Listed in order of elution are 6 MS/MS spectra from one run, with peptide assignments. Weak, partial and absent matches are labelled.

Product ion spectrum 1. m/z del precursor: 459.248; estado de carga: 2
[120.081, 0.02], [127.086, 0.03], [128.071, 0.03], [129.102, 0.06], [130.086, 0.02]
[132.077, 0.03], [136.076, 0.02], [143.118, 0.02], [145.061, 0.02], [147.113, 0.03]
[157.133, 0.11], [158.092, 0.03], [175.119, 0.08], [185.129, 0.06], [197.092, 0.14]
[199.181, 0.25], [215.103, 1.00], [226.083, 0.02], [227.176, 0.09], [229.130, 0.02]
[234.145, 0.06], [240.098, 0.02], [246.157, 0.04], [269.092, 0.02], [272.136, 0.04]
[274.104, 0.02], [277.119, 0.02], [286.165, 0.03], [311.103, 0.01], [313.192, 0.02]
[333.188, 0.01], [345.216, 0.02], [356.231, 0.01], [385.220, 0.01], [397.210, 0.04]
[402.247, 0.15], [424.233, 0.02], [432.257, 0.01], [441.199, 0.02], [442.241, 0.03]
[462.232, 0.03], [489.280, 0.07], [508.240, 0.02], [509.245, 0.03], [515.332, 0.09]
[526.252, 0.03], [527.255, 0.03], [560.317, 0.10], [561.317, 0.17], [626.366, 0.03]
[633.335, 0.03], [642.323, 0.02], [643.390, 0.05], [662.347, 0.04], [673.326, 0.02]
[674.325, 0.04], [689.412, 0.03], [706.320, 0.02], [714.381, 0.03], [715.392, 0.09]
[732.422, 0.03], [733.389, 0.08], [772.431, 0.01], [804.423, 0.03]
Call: SGEQLGVAR as its M+1 isotope
Match confidence: 99%
Formula: C37H65N13O14
Matched intensity: 15%
Backbone bonds with an ion: 6 of 8
Assignments: 145.061 (b2), 158.092 (y1-NH3), 175.119 (y1), 229.130 (y2-NH3), 246.157 (y2), 274.104 (b3), 385.220 (y4-NH3), 402.247 (y4), 515.332 (y5), 626.366 (y6-NH3), 643.390 (y6), 772.431 (y7)

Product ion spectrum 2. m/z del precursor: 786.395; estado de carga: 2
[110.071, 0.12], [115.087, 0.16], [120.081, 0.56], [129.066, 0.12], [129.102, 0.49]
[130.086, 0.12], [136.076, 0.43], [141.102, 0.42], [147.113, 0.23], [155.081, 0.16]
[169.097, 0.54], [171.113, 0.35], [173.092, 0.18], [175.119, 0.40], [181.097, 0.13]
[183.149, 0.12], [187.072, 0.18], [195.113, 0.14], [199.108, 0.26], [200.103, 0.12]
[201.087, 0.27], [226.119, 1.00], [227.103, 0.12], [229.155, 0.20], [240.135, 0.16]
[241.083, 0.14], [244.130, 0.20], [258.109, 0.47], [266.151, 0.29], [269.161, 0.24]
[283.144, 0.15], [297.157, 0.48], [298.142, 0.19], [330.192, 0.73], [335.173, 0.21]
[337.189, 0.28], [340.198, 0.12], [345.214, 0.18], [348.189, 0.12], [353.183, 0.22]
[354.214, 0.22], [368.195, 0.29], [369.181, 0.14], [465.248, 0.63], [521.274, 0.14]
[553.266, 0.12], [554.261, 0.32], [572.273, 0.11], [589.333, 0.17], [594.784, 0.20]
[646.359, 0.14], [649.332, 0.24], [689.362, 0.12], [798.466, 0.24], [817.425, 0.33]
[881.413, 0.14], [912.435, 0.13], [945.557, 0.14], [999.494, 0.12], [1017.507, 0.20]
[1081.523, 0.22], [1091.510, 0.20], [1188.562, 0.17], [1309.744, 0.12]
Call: KDFVAEYEGQSAVK as its M+1 isotope
Match confidence: 65%
Assignments: 120.081 (imm(F)), 129.102 (y1-H2O), 130.086 (y1-NH3), 136.076 (imm(Y)), 147.113 (y1), 226.119 (b2-H2O), 227.103 (b2-NH3), 229.155 (y2-NH3), 244.130 (b2), 589.333 (y6), 1081.523 (y10)

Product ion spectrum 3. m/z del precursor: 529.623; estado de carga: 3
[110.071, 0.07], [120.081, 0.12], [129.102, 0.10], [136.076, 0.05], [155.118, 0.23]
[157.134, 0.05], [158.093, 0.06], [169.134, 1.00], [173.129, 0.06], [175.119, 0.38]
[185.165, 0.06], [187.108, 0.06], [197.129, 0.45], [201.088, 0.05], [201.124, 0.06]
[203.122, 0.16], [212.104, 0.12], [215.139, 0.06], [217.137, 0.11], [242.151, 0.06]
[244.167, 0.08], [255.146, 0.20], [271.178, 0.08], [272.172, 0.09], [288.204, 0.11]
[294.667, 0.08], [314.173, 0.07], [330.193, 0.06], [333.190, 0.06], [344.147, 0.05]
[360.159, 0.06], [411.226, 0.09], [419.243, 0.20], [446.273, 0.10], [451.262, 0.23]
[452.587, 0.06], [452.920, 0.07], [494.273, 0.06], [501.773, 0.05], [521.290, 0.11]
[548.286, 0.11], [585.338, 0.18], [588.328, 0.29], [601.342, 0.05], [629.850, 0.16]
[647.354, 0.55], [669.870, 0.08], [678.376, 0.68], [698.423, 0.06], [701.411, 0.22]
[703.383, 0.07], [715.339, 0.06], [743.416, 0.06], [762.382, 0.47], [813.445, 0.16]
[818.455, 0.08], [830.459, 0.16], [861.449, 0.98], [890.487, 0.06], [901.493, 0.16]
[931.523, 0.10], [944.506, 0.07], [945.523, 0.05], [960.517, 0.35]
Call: VMPGNRPSTSILASR as its M+1 isotope
Match confidence: 99%
Formula: C66H116N22O21S
Matched intensity: 20%
Backbone bonds with an ion: 7 of 14
Assignments: 158.093 (y1-NH3), 175.119 (y1), 203.122 (a2), 271.178 (y5-H2O++), 333.190 (y3), 446.273 (y4), 452.587 (y13+++), 452.920 (y13+++ 13C), 601.342 (y11++), 629.850 (y12++), 669.870 (y13-NH3++), 678.376 (y13++), 931.523 (y9)

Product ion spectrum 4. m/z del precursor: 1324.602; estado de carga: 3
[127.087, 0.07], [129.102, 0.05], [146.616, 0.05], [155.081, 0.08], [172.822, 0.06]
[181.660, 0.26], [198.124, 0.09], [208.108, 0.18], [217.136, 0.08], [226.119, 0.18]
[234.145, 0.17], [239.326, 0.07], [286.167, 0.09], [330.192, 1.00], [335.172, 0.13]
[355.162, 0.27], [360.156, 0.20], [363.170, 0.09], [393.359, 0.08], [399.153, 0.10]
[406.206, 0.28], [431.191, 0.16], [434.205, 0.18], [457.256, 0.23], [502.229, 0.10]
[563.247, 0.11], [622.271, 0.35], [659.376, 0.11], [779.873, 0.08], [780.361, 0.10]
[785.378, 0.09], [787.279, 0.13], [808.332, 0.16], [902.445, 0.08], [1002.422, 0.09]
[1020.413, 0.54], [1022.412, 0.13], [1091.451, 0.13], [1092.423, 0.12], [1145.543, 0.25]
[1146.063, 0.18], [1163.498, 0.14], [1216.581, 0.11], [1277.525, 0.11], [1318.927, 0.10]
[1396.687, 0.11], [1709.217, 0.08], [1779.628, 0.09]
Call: QPGPAEPELSSRDPDIAGQVFDAAPFDAAPDADSEGDSK as its M+2 isotope
Match confidence: 55%
Assignments: 129.102 (y1-H2O), 198.124 (a2), 208.108 (b2-H2O), 226.119 (b2), 234.145 (y2), 355.162 (internal GPAE), 360.156 (internal PFD), 363.170 (b4-NH3), 399.153 (internal PDAD), 431.191 (internal APFD), 434.205 (b5-NH3), 502.229 (internal PFDAA), 563.247 (b6-NH3), 622.271 (y6), 808.332 (y8), 1020.413 (y10), 1091.451 (y11), 1145.543 (b22-NH3++), 1216.581 (b24-NH3++), 1277.525 (y13)

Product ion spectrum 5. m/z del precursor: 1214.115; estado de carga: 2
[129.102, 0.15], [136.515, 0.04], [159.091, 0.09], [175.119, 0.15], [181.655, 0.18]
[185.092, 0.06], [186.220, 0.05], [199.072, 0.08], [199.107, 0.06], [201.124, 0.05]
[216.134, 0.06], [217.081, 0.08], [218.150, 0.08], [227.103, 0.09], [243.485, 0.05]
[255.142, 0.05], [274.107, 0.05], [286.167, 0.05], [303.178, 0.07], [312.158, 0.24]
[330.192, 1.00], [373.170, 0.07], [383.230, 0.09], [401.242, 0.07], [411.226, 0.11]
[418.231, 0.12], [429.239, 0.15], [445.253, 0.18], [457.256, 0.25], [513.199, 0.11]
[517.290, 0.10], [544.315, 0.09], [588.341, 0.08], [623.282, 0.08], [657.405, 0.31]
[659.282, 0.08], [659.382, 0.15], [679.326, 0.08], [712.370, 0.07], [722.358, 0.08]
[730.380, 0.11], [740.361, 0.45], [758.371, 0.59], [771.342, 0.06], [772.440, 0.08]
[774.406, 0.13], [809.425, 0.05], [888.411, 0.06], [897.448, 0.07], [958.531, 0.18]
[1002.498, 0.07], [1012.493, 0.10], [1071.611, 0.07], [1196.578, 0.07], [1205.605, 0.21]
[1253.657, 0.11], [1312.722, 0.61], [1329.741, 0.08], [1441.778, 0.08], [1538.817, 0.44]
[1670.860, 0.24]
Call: ESLVSADWPEPSGISVDLVAAQR as its M+1 isotope
Match confidence: 99%
Formula: C106H168N28O37
Matched intensity: 36%
Backbone bonds with an ion: 13 of 22
Assignments: 159.091 (imm(W)), 175.119 (y1), 199.072 (b2-H2O), 217.081 (b2), 303.178 (y2), 312.158 (b3-H2O), 373.170 (internal VSAD), 401.242 (a4), 411.226 (b4-H2O), 429.239 (b4), 445.253 (y4), 544.315 (y5), 657.405 (y6), 772.440 (y7), 888.411 (b8), 958.531 (y9), 1071.611 (y10), 1312.722 (y13), 1441.778 (y14), 1538.817 (y15)

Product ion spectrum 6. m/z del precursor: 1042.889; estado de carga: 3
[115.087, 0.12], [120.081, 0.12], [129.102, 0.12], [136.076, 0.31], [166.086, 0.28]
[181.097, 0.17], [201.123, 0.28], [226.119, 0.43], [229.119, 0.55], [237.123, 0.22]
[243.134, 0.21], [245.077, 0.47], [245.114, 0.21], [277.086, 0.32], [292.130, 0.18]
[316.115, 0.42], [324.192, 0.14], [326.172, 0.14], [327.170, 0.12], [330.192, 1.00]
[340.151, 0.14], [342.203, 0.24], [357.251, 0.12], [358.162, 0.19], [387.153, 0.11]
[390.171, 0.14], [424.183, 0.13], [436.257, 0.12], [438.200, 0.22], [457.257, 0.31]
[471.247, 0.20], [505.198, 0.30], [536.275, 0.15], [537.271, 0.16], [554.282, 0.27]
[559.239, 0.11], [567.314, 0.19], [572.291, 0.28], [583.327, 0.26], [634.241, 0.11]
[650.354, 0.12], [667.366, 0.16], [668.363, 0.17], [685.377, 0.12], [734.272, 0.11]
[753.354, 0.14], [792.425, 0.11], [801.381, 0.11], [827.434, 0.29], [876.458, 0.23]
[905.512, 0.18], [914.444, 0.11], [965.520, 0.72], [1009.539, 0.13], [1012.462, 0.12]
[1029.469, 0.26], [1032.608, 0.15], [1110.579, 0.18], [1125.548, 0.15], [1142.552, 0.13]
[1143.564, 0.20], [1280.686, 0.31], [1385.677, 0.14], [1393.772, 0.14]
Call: YQPQPLVAADLPPDQVIGLTYTGGTTGKPK as its M+1 isotope
Match confidence: 55%
Assignments: 129.102 (y1-H2O), 136.076 (imm(Y)), 292.130 (b2), 965.520 (y19++), 1009.539 (y10), 1110.579 (y11), 1280.686 (y13), 1393.772 (y14)

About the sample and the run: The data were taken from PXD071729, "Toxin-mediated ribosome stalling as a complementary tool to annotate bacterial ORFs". The sample is from Mycobacterium tuberculosis H37Rv. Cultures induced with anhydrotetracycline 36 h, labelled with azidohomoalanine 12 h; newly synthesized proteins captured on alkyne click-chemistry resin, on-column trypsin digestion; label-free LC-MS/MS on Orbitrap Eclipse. Proteins were subjected to digestion with trypsin. Instrument = Orbitrap Eclipse.